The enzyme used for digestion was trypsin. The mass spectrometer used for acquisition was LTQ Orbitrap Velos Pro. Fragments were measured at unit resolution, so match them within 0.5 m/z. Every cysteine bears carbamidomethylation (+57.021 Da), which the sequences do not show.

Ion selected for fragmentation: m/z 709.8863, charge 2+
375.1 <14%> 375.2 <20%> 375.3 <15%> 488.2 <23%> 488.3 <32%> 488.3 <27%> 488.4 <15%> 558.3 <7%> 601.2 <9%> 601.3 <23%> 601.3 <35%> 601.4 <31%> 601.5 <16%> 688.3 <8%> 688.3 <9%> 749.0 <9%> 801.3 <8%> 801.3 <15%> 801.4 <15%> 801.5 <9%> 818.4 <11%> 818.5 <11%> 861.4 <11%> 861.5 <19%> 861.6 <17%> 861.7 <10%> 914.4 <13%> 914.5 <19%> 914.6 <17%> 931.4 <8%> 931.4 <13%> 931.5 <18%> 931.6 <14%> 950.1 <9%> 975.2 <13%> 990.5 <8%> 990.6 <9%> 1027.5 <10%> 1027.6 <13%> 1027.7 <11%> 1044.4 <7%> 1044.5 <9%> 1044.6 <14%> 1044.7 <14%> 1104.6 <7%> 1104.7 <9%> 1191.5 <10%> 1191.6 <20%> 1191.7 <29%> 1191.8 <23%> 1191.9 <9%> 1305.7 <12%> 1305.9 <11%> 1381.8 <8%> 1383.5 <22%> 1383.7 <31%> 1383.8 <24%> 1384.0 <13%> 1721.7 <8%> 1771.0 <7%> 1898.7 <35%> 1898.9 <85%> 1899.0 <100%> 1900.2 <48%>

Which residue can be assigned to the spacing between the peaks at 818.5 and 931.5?
The residue mass of leucine or isoleucine (L/I) is 113.1, which matches the gap of 113.0.

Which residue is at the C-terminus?
K, lysine.

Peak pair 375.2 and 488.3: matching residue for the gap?
The spacing of 113.1 matches leucine or isoleucine (L/I), whose residue mass is 113.1.

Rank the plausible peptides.
INSNEFIIINNK 99%

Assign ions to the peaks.
375.2: y3
488.3: y4
601.3: y5
861.5: y7
990.6: y8
1104.7: y9
1191.7: y10
1305.7: y11
558.3: b5
818.5: b7
931.5: b8
1044.7: b9
688.3: b6-NH3
801.4: b7-NH3
914.5: b8-NH3
1027.6: b9-NH3

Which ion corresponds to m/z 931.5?
m/z 931.5 corresponds to b8, i.e. the first 8 residues (INSNEFII), charge 1+.

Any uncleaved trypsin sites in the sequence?
Zero missed sites.